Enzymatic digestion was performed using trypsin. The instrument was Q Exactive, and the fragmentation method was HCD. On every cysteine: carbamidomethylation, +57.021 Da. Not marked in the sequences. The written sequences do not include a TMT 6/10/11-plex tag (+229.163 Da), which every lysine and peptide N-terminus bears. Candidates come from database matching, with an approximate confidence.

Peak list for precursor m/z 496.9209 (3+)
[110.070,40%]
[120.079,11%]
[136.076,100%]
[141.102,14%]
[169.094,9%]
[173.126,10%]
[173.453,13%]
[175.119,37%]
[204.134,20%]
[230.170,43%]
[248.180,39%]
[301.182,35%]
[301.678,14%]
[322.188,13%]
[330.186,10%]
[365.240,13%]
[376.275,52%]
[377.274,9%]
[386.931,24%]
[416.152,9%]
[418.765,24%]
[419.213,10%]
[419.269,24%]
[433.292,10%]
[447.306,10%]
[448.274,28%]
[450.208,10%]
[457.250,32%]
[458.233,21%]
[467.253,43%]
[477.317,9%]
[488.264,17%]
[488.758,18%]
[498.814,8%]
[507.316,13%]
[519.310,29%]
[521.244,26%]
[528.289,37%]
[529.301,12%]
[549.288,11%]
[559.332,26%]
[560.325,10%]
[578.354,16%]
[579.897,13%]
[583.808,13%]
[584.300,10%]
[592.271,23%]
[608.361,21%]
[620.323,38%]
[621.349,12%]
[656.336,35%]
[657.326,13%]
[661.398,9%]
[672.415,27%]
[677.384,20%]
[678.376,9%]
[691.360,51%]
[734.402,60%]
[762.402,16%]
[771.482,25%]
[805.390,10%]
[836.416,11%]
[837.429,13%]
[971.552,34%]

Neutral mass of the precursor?
First m/z − 1.00728, then × 3: 1487.741 Da.

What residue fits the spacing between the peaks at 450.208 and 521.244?
A gap of 71.036 fits alanine (A), residue mass 71.037.

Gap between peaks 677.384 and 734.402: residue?
It works out to 57.018, which fits glycine (G) (residue mass 57.021).

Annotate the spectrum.
120.079 is imm(F), 136.076 is imm(Y), 175.119 is y1, 230.170 is tag ion, 448.274 is b2, 450.208 is y3, 457.250 is y4-CH4SO, 519.310 is b3, 521.244 is y4, 528.289 is y5-CH4SO, 677.384 is b5, 734.402 is b6, 805.390 is y8-CH4SO

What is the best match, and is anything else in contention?
AFATGGYAAM(ox)QR 98%

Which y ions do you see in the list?
y1, y3 and y4.

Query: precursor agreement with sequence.
The computed m/z is 496.9204; the error is therefore +1.0 ppm.